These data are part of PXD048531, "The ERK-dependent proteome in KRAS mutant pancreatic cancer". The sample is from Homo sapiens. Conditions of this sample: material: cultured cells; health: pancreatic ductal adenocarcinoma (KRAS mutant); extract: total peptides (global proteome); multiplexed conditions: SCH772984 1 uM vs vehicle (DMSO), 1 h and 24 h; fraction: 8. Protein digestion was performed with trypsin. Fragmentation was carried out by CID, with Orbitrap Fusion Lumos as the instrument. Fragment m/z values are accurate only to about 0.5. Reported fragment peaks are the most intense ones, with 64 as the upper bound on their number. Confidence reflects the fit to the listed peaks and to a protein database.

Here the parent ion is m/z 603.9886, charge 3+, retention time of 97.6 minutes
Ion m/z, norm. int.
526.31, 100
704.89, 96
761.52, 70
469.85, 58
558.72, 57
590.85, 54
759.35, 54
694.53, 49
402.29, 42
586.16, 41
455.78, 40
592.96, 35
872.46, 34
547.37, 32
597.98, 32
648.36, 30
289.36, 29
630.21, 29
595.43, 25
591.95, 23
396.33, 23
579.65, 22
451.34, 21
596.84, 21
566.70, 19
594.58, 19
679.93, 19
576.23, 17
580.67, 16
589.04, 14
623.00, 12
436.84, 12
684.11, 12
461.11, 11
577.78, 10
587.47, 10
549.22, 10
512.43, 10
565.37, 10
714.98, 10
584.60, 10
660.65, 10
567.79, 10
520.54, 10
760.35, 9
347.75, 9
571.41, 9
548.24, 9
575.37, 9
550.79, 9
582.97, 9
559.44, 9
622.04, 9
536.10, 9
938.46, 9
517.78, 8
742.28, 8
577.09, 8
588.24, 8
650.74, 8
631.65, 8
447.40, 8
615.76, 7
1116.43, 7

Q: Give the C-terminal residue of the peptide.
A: R, that is, arginine.

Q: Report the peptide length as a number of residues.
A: The peptide is 12 residues long.

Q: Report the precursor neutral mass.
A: Evaluating 3 × (m/z − 1.00728) gives 1808.944 Da.

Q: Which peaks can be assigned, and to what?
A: 289.36 y2 | 402.29 y3 | 630.21 y5 | 759.35 y6 | 872.46 y7 | 436.84 y7++ | 1116.43 y9 | 558.72 y9++ | 615.76 y10++ | 694.53 b3 | 938.46 b5 | 526.31 b6++ | 590.85 b7++ | 648.36 b8++ | 704.89 b9++ | 761.52 b10++ | 597.98 parent-H2O+++ | 760.35 y6 isotope

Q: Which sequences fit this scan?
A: (+304.21)-QM(+15.99)NPFIEDILNR
Conf.: high
Other contenders: -